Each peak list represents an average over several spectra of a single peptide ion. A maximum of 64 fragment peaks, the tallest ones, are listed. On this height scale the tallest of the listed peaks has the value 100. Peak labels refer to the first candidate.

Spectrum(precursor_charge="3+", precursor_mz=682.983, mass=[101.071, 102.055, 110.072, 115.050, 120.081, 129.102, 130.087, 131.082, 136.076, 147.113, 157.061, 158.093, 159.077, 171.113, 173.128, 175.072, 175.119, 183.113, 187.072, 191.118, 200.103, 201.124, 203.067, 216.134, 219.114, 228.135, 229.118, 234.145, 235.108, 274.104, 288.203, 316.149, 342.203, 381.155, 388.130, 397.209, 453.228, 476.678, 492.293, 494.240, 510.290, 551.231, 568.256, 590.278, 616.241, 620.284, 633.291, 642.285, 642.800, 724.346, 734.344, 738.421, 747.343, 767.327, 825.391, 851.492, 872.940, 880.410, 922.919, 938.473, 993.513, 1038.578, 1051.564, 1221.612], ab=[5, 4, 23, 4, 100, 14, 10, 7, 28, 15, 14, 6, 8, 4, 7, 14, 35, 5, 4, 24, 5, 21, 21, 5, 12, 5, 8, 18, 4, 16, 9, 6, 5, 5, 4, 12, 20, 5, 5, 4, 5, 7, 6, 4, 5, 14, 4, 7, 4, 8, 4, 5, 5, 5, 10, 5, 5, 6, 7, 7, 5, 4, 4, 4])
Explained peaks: 110.072 = imm(H); 120.081 = imm(F); 158.093 = y1-NH3; 175.119 = y1; 191.118 = a2; 219.114 = b2; 274.104 = int. TGD; 453.228 = y3; 551.231 = y4-NH3; 568.256 = y4; 724.346 = y6; 825.391 = y7; 938.473 = y8; 1051.564 = y9
Putative peptide: FATGDIDHTLLTGVDFMR, carrying a potassium ion in place of a proton (+37.956 Da) at an undetermined site
Match confidence: 0.90
Runners-up: n/a
From protein: Ferrichrome outer membrane transporter/phage receptor (fhuA, P06971)
Location: 398-415
Protein's organism: Escherichia coli

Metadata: Sample organism: Escherichia coli. Fragmentation | HCD.